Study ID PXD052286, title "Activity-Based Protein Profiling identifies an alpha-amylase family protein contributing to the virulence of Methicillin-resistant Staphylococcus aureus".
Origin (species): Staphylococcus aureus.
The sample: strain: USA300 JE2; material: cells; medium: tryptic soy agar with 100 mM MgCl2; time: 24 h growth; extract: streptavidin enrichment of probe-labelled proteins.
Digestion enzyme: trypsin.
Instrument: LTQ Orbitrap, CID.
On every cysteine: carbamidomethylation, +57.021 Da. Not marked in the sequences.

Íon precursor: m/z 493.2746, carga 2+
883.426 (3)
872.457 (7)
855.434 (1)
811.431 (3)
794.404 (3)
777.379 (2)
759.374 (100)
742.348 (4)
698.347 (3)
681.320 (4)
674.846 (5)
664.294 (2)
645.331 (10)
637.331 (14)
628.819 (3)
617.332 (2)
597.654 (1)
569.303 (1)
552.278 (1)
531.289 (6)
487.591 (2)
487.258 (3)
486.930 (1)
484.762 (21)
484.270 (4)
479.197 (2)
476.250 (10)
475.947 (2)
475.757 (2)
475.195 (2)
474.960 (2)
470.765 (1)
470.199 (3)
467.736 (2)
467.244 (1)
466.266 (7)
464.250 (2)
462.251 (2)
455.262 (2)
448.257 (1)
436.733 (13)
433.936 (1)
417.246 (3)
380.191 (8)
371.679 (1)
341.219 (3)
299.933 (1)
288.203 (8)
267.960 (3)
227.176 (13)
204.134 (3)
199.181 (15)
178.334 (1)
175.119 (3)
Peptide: ILNNNEIR
Match probability: 0.99
Modified residues: none
Theoretical neutral mass: 984.5352 Da
Mass error: -0.6 ppm
Share of listed intensity explained: 73%
Assignments:
y6: 759.374
parent-NH3²⁺: 484.762
a2: 199.181
b2: 227.176
y7²⁺: 436.733
y5: 645.331
y6²⁺: 380.191
y2: 288.203
y7: 872.457
y4: 531.289
y6-NH3: 742.348
b6-NH3: 681.320
parent-H2O²⁺: 484.270
b6: 698.347
y1: 175.119
b7-NH3: 794.404
y3: 417.246
b3: 341.219
b7: 811.431
b4: 455.262
b5: 569.303
y6-NH3²⁺: 371.679
b5-NH3: 552.278
y7-NH3: 855.434